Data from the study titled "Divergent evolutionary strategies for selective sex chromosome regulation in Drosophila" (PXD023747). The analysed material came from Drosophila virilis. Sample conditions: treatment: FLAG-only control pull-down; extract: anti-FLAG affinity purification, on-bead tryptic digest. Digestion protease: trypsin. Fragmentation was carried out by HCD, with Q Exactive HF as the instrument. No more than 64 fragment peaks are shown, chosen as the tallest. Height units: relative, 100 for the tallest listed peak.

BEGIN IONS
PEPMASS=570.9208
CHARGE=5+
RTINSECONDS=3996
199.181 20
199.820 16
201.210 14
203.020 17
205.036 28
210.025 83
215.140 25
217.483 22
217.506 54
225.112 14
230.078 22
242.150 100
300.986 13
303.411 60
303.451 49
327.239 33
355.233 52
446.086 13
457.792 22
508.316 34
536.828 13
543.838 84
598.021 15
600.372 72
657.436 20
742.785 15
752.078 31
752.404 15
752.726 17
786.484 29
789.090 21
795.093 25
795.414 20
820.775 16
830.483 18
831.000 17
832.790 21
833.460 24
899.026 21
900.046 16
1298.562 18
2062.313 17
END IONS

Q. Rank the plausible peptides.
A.
1. IGALLEDNDLHFEALLATKEQLLRK	0.99

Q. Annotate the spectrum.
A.
| m/z | ion |
|---|---|
| 230.078 | int(DN) |
| 242.150 | b3 |
| 327.239 | a4 |
| 355.233 | b4 |
| 457.792 | y7²⁺ |
| 508.316 | y8²⁺ |
| 543.838 | y9²⁺ |
| 600.372 | y10²⁺ |
| 657.436 | y5 |
| 752.078 | y19³⁺ |
| 786.484 | y6 |
| 795.093 | y20³⁺ |
| 830.483 | y14²⁺ |
| 832.790 | y21³⁺ |
| 899.026 | y15²⁺ |

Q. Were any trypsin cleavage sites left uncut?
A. It contains 2, located after K19 and R24.

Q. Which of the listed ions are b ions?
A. b3 and b4.

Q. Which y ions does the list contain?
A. y5, y6, y7, y8, y9, y10, y14, y15, y19, y20 and y21.